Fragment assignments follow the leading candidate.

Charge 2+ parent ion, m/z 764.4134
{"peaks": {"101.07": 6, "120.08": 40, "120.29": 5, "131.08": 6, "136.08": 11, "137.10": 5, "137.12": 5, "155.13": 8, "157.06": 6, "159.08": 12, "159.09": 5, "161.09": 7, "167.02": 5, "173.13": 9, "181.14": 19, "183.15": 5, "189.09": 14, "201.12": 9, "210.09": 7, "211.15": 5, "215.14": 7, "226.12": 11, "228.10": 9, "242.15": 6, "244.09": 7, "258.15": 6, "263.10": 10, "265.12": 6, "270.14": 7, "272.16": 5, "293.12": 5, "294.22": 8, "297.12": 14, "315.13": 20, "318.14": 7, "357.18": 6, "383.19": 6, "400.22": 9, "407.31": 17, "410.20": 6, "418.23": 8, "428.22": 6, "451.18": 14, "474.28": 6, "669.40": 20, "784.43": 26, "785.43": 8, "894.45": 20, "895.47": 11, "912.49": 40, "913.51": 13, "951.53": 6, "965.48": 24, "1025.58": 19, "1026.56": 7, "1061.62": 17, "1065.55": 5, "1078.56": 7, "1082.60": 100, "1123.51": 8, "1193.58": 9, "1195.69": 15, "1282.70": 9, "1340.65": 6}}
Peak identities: 181.14 y1, 294.22 y2, 407.31 y3, 669.40 y5, 784.43 y6, 912.49 y7, 1025.58 y8, 1082.60 y9, 1195.69 y10, 159.08 b2, 895.47 y7-NH3, 228.10 b3-H2O, 315.13 b4-H2O, 428.22 b5-H2O, 131.08 a2, 173.13 int. SL-CO, 201.12 int. SL, 242.15 int. LQ, 244.09 int. QD, 258.15 int. SLG, 263.10 int. DF, 357.18 int. LQD, 101.07 Imm-Q, 120.08 Imm-F
What it could be: {"ASSSLGLQDFDLLR(+6)": "99%"}
Monoisotopic mass: 1526.8036 Da
Precursor mass error: +5.7 ppm
Share of listed intensity explained: 56%
Backbone bonds with an ion: 10 of 13
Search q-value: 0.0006
Protein: Protein kinase C iota type (PRKCI, P41743)
Protein's organism: Homo sapiens
Residues the ladder does not order: A1-S2, F10-D11

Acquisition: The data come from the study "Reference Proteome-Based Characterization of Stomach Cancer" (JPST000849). Sample: Homo sapiens. Sample conditions: strain: SNU-16; material: cells; health: stomach cancer; fraction: fraction 6. The digesting enzyme was trypsin. Acquisition details: instrument Q Exactive, fragmentation HCD.